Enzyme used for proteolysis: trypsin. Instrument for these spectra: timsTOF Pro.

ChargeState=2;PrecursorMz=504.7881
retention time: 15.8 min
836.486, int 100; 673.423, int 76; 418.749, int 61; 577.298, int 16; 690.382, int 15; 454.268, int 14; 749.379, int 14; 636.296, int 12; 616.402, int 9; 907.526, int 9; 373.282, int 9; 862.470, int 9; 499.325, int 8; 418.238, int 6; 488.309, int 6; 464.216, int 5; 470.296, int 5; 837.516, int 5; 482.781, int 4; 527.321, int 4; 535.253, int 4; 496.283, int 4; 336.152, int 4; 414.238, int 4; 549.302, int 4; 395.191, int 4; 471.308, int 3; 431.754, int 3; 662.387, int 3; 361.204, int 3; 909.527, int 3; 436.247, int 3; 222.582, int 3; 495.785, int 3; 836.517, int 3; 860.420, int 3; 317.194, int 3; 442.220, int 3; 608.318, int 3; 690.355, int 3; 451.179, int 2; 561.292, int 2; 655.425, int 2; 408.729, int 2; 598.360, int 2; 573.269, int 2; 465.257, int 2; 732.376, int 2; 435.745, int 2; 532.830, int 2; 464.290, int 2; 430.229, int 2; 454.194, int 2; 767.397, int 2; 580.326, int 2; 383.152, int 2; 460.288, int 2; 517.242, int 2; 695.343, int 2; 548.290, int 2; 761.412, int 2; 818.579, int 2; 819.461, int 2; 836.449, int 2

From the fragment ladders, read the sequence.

From precursor m/z 504.7881 and charge 2+, the neutral mass comes to 1007.562 Da.

The y ladder begins at 19.018 (water plus a proton) and is read from the C-terminus:
y 373.282: +354.264 = a gap (residues unknown)
y 488.309: +115.027 = D
y 616.402: +128.093 = K
y 673.423: +57.021 = G
y 836.486: +163.063 = Y
y 907.526: +71.040 = A
What remains between the final y ion and the whole peptide (MH+)? 101.04 = T

b series, N-terminal residue first, counted from a proton (1.007):
b 336.152: +335.145 = a gap (residues unknown)
b 636.296: +300.144 = a gap (residues unknown)
b 749.379: +113.083 = L/I
b 862.470: +113.091 = L/I
Remaining mass between the last b ion and MH+ - H2O: 128.09 = K

The matched peptide reads TAYGKDLIK and has a calculated mass of 1007.565 Da. The mass differences alone cannot distinguish L from I.

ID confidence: confident, 99%
Peak annotations:
b3	336.152
y3	373.282
int(GKDL)	414.238
y7++	418.749
y8++	454.268
int(YGKD)	464.216
y4-H2O	470.296
y4	488.309
precursor-H2O++	495.785
precursor-NH3++	496.283
y5	616.402
b6	636.296
y6-H2O	655.425
y6	673.423
b7	749.379
y7-NH3	819.461
y7	836.486
b8	862.470
y8	907.526